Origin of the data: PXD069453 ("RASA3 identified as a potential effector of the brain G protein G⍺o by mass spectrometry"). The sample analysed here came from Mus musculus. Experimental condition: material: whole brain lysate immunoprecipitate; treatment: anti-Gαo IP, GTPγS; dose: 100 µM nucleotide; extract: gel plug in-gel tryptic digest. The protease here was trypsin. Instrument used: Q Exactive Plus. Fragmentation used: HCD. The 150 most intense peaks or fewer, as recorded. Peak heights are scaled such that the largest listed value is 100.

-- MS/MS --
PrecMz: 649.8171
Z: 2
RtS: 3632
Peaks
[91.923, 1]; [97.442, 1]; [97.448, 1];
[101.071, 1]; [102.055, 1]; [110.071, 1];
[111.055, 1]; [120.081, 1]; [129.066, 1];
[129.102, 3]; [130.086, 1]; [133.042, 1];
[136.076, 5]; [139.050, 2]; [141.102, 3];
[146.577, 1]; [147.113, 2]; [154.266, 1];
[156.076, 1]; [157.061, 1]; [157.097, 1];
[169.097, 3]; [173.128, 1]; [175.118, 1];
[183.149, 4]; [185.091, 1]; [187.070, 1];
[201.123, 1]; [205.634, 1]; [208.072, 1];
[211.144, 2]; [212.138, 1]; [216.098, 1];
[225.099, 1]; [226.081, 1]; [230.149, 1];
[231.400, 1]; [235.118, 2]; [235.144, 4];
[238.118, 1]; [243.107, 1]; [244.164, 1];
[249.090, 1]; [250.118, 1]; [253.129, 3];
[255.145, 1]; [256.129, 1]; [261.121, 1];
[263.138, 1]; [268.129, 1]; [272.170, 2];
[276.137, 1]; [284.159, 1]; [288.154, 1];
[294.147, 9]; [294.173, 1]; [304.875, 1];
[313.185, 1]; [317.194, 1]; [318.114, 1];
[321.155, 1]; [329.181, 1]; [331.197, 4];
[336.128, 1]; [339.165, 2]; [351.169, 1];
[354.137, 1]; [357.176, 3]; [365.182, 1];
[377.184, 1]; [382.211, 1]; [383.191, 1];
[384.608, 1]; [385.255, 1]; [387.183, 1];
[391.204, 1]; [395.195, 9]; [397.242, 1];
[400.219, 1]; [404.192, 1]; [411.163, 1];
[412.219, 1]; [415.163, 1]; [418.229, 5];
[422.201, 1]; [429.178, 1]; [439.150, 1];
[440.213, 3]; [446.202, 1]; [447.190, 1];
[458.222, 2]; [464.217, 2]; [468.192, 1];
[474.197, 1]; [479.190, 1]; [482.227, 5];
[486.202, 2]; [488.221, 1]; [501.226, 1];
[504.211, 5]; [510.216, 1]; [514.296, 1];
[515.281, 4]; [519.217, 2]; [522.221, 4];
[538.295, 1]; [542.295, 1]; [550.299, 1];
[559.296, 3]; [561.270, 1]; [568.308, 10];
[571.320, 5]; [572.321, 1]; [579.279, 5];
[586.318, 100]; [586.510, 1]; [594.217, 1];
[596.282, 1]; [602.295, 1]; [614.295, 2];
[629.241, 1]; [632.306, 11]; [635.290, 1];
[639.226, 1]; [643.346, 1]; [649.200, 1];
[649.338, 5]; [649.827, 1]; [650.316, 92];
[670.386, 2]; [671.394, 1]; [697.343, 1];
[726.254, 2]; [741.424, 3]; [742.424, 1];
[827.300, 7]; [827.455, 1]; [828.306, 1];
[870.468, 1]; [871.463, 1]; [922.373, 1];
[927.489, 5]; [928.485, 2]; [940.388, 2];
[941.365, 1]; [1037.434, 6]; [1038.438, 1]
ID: [+42.0106]-GGSQGEAVGELPR [35%]
Observed mass: 1297.620 Da
Identified fragments: 101.071 Q immonium, 102.055 E immonium, 129.066 a2, 139.050 b2-H2O, 157.061 b2, 175.118 y1, 216.098 a3, 226.081 b3-H2O, 255.145 y2-NH3, 272.170 y2, 354.137 b4-H2O, 385.255 y3, 411.163 b5-H2O, 514.296 y4, 571.320 y5, 572.321 y5 M+1, 670.386 y6, 671.394 y6 M+1, 741.424 y7, 742.424 y7 M+1, 870.468 y8, 871.463 y8 M+1, 927.489 y9, 928.485 y9 M+1